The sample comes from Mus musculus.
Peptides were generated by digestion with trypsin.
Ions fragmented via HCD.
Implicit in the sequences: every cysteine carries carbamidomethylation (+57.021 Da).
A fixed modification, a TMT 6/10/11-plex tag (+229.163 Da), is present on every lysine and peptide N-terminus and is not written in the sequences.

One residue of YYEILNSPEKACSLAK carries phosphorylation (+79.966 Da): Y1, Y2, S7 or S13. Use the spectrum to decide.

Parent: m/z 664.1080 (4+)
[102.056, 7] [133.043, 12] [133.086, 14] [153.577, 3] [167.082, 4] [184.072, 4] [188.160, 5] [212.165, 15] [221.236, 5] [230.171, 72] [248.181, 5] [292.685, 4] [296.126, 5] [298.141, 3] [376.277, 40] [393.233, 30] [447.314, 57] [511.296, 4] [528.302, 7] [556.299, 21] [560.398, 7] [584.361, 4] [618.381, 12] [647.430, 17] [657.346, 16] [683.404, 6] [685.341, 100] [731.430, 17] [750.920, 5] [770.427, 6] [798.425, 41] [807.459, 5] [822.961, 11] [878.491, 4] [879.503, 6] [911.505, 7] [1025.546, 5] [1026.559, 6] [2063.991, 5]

A modification at S7 accounts for b2 at 556.299, b3 at 685.341 and b4 at 798.425, whereas one at Y2 does not. The modification must be on S7, not on Y1, to fit b1 at 393.233, b3 at 685.341 and b4 at 798.425. S7 accounts for y7²⁺ at 618.381, y4 at 647.430 and y9²⁺ at 731.430, which S13 cannot do. Modified at S7: YYEILNS(ph)PEKACSLAK.

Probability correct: 99%
Identified fragments: Imm-E at 102.056, Imm-C(cam) at 133.043, cleaved tag at 230.171, y1 at 376.277, b1 at 393.233, y2 at 447.314, a2 at 528.302, b2 at 556.299, y3 at 560.398, internal PEK at 584.361, y7²⁺ at 618.381, y4 at 647.430, a3 at 657.346, b3 at 685.341, y9²⁺ at 731.430, a4 at 770.427, b4 at 798.425, y5 at 807.459, y11-H3PO4²⁺ at 822.961, y6 at 878.491, y12-H3PO4²⁺ at 879.503, b5 at 911.505, b6 at 1025.546